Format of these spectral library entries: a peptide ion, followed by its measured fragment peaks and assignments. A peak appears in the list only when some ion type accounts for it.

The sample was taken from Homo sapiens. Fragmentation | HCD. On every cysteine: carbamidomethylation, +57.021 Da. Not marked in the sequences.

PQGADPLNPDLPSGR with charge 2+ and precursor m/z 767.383
198.123; 5% = a2
226.118; 50% = b2
283.138; 7% = b3
354.175; 11% = b4
416.222; 32% = y4
451.191; 6% = b5-H2O
452.176; 10% = b5-NH3
469.204; 91% = b5
529.309; 50% = y5
741.387; 57% = y7
776.345; 10% = b8-NH3
793.382; 22% = b8
855.424; 11% = y8
1005.455; 10% = b10
1065.563; 100% = y10
1308.657; 34% = y13
Match confidence: almost certain

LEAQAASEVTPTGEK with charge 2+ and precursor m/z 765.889
200.104; 34% = int AQ
215.140; 32% = a2
243.135; 73% = b2
271.141; 20% = int AQA
311.135; 11% = int EAQ-H2O
314.172; 27% = b3
329.147; 10% = int EAQ
333.176; 10% = y3
400.185; 7% = int EAQA
442.233; 9% = b4
496.244; 6% = b5-NH3
513.269; 19% = b5
531.280; 98% = y5
584.305; 8% = b6
600.304; 12% = y12-H2O^2
614.313; 5% = y6-H2O
632.328; 55% = y6
731.397; 28% = y7
860.440; 22% = y8
929.460; 6% = y9-H2O
947.473; 90% = y9
1000.491; 6% = b10
1018.511; 100% = y10
1071.529; 6% = y11-H2O
1089.547; 89% = y11
1217.602; 14% = y12
1288.644; 24% = y13
Match confidence: almost certain

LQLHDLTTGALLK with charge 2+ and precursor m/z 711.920
110.071; 64% = imm H
129.102; 41% = y1-H2O
130.086; 56% = y1-NH3
147.113; 71% = y1
214.154; 19% = a2
225.123; 15% = b2-NH3
242.149; 100% = b2
251.150; 19% = int LH
253.092; 17% = int HD
260.196; 49% = y2
355.233; 12% = b3
366.176; 15% = int LHD
373.280; 22% = y3
501.337; 16% = y5
534.806; 46% = y10^2
591.348; 18% = y11^2
607.318; 22% = b5
703.433; 24% = y7
720.401; 19% = b6
816.515; 21% = y8
922.497; 27% = b8
931.543; 48% = y9
979.517; 12% = b9
1022.562; 13% = a10
1033.528; 12% = b10-NH3
1050.553; 71% = b10
1068.605; 48% = y10
1163.637; 27% = b11
1181.689; 28% = y11
Match confidence: almost certain